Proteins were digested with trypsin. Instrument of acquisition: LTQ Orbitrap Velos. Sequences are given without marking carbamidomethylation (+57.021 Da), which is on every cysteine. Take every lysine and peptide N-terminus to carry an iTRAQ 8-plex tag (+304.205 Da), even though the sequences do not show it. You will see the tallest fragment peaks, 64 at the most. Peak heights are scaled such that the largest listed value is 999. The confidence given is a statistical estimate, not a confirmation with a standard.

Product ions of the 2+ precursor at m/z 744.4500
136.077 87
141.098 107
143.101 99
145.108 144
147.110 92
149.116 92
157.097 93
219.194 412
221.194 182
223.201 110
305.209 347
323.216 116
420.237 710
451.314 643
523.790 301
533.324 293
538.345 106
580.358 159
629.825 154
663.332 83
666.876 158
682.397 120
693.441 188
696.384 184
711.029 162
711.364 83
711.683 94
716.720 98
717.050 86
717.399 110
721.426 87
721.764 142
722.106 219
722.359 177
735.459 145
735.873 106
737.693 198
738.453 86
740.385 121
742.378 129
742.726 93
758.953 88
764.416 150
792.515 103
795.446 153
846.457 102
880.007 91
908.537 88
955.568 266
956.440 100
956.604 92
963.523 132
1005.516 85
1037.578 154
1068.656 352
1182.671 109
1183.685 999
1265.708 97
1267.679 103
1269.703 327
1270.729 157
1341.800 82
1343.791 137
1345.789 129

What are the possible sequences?
DIYVLEK, probability 99%

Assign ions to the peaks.
immonium Y 136.077 | tag ion 305.209 | b1 420.237 | y1 451.314 | b2 533.324 | y2 580.358 | y3 693.441 | b3 696.384 | y4 792.515 | b4 795.446 | b5 908.537 | y5 955.568 | b6 1037.578 | y6 1068.656

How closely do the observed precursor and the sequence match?
The error is -0.1 ppm relative to the theoretical m/z of 744.4501.

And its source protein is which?
Importin subunit beta-1/Transportin-1-like TPR repeats domain-containing protein (PTTT1_LOCUS23740, A0A8J9SWF3), residues 162 to 168.

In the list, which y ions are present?
y1, y2, y3, y4, y5 and y6.

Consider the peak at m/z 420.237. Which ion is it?
m/z 420.237: b1, the first residue (D), charge 1+.